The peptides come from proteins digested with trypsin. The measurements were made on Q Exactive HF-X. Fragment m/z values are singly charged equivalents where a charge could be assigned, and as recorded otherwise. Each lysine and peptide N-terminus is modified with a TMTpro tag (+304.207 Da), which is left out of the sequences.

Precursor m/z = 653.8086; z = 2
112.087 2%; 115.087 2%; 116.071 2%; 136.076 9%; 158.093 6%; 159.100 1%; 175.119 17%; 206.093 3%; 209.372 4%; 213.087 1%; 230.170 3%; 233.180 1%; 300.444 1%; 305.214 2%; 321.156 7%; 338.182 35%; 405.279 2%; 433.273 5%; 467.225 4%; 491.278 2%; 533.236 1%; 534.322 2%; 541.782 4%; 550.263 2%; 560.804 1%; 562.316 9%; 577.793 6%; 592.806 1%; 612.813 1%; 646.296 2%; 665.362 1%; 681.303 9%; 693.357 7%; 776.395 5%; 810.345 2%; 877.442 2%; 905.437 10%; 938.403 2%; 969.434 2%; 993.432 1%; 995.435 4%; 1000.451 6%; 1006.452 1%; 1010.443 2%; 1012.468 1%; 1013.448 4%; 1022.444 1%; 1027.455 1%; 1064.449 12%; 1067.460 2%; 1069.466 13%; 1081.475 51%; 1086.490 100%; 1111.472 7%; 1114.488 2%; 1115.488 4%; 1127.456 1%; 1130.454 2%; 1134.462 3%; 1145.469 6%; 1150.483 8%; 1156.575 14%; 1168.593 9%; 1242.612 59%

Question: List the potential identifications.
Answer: QEMM(ox)EYR 90%; or QEM(ox)MEYR 5%

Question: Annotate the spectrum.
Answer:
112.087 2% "Imm-R-NH3"; 115.087 2% "none"; 116.071 2% "none"; 136.076 9% "Imm-Y"; 158.093 6% "y1-NH3"; 159.100 1% "none"; 175.119 17% "y1"; 206.093 3% "none"; 209.372 4% "none"; 213.087 1% "none"; 230.170 3% "none"; 233.180 1% "none"; 300.444 1% "none"; 305.214 2% "whole tag"; 321.156 7% "y2-NH3"; 338.182 35% "y2"; 405.279 2% "a1"; 433.273 5% "b1"; 467.225 4% "y3"; 491.278 2% "none"; 533.236 1% "none"; 534.322 2% "a2"; 541.782 4% "none"; 550.263 2% "y4-CH4SO"; 560.804 1% "none"; 562.316 9% "b2"; 577.793 6% "none"; 592.806 1% "none"; 612.813 1% "none"; 646.296 2% "none"; 665.362 1% "a3"; 681.303 9% "y5-CH4SO"; 693.357 7% "b3"; 776.395 5% "b4-CH4SO"; 810.345 2% "y6-CH4SO"; 877.442 2% "none"; 905.437 10% "b5-CH4SO"; 938.403 2% "none"; 969.434 2% "b5"; 993.432 1% "none"; 995.435 4% "none"; 1000.451 6% "none"; 1006.452 1% "none"; 1010.443 2% "none"; 1012.468 1% "none"; 1013.448 4% "none"; 1022.444 1% "none"; 1027.455 1% "none"; 1064.449 12% "none"; 1067.460 2% "none"; 1069.466 13% "none"; 1081.475 51% "none"; 1086.490 100% "none"; 1111.472 7% "none"; 1114.488 2% "b6-H2O"; 1115.488 4% "none"; 1127.456 1% "none"; 1130.454 2% "none"; 1134.462 3% "none"; 1145.469 6% "none"; 1150.483 8% "none"; 1156.575 14% "none"; 1168.593 9% "none"; 1242.612 59% "none"

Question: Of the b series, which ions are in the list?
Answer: b1, b2, b3 and b5.